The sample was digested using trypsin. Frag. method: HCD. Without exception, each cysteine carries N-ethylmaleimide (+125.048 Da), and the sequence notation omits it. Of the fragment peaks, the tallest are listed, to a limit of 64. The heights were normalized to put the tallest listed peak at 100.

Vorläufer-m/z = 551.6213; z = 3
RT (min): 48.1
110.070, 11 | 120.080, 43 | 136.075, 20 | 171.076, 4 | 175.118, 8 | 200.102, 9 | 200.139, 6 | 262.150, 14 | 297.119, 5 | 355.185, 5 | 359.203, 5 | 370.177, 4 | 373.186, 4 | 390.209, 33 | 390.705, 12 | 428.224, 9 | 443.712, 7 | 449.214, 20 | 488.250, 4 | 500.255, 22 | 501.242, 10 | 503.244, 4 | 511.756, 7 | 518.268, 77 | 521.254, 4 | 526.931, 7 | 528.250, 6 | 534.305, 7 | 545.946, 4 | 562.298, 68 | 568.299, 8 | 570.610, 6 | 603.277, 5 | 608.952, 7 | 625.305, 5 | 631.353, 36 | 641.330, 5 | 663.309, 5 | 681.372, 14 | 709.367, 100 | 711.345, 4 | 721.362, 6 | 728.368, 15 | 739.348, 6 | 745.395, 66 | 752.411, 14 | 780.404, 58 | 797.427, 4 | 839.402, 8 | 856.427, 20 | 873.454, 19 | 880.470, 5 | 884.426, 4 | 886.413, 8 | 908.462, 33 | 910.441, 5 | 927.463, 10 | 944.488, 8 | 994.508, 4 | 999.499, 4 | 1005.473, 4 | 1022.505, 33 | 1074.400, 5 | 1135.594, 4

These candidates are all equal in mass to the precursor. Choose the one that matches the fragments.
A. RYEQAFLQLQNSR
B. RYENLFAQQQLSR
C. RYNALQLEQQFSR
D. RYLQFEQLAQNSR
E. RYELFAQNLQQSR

Final answer: E, RYELFAQNLQQSR. A count of matched b and y ions gives 5 for A, 6 for B, 3 for C, 2 for D and 19 for E.

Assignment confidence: 99%
Fragment annotation: 120.080 [F immonium], 136.075 [Y immonium], 175.118 [y1], 200.102 [internal AQ], 262.150 [y2], 355.185 [b5++], 373.186 [y3-NH3], 390.209 [y3], 390.705 [b6++], 428.224 [y7-H2O++], 449.214 [b3], 500.255 [y4-H2O], 501.242 [y4-NH3], 503.244 [b8-NH3++], 511.756 [b8++], 518.268 [y4], 534.305 [a4], 545.946 [p-NH3+++], 562.298 [b4], 568.299 [b9++], 631.353 [y5], 681.372 [a5], 709.367 [b5], 728.368 [y6-NH3], 745.395 [y6], 752.411 [a6], 780.404 [b6], 856.427 [y7-NH3], 873.454 [y7], 880.470 [a7], 908.462 [b7], 927.463 [y8-NH3], 944.488 [y8], 994.508 [a8], 1005.473 [b8-NH3], 1022.505 [b8], 1135.594 [b9]